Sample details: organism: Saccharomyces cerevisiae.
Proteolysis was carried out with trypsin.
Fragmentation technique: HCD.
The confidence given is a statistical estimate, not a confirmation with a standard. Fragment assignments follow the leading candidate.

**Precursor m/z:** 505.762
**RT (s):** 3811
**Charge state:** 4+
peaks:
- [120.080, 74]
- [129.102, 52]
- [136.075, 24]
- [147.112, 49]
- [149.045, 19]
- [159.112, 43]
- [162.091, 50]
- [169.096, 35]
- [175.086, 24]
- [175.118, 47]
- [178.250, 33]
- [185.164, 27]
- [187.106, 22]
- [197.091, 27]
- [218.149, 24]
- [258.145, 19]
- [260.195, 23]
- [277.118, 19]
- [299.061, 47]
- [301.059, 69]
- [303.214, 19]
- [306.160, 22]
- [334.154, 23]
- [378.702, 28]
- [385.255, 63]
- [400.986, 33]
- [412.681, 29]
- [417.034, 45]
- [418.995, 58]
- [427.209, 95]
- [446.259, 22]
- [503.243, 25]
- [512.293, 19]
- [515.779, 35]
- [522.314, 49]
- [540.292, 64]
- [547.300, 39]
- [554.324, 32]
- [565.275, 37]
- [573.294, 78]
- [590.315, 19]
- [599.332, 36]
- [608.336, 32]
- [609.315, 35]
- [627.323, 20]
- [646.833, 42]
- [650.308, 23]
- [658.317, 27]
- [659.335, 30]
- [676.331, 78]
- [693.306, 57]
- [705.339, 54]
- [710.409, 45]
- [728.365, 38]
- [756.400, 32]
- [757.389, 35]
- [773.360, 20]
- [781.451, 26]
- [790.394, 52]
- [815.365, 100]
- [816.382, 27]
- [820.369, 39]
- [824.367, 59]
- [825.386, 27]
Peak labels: 573.294 y9++, 120.080 imm F, 385.255 y3+, 522.314 y4+, 175.118 y1+, 646.833 y10++, 515.779 y8++, 258.145 b2+
Candidates:
* KEILDEFDENHKHPIR [99%]
PTMs: none
Explained intensity: 16%
Bond coverage: 7 of 15
Order not shown by the fragments: K1-E2, I3-E6, E9-K12, P14-I15